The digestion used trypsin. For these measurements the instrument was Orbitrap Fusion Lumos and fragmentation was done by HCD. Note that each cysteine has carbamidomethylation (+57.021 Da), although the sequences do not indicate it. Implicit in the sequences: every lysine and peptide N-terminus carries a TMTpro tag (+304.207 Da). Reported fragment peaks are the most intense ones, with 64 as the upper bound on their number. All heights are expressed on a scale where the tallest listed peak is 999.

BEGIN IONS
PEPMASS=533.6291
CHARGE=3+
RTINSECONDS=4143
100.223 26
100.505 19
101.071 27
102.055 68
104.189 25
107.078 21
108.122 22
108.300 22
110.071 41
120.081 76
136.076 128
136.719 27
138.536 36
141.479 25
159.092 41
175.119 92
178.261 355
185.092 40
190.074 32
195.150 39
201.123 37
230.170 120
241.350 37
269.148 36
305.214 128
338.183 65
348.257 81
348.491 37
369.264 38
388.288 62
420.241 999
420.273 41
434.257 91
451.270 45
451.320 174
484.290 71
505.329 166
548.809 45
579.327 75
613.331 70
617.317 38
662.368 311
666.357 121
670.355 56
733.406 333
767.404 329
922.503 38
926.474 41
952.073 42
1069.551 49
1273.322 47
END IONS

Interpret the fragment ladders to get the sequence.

The precursor appears at m/z 533.6291 with charge 3+; its neutral mass is 1597.865 Da.

y-ion ladder, read starting at the C-terminus, from H2O plus a proton (19.018):
y1 175.119: +156.101 = R
y2 338.183: +163.064 = Y
y3 451.270: +113.087 = L/I
y4 579.327: +128.057 = Q
y5 666.357: +87.030 = S
y6 767.404: +101.047 = T
From the end of the y ladder to the whole peptide (MH+): 831.47 = a gap, left open

The b series is read from the N-terminus and starts from a proton (1.007):
b1 420.241: +419.234 = D with the terminal +304.21
b3 662.368: +242.127 = a gap, perhaps E + L/I
b4 733.406: +71.038 = A

Between the cleavages of b 733.406 and y 767.404, by the precursor mass: 99.07 = V

Sequence with mass gaps: D(242.127 Da)AVTSQLYR. L stands for leucine or isoleucine, which have the same mass.

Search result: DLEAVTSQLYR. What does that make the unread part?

242.127 Da is LE, whose residues add up to 242.127.
The whole peptide comes to 1597.864 Da, against 1597.865 measured.

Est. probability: 99%
Assigned peaks:
  175.119 y1+
  338.183 y2+
  451.270 y3+
  579.327 y4+
  666.357 y5+
  767.404 y6+
  420.241 b1+
  662.368 b3+
  733.406 b4+
  505.329 a2+
  201.123 internal-VT
  101.071 immonium Q
  102.055 immonium E
  136.076 immonium Y
  305.214 cleaved tag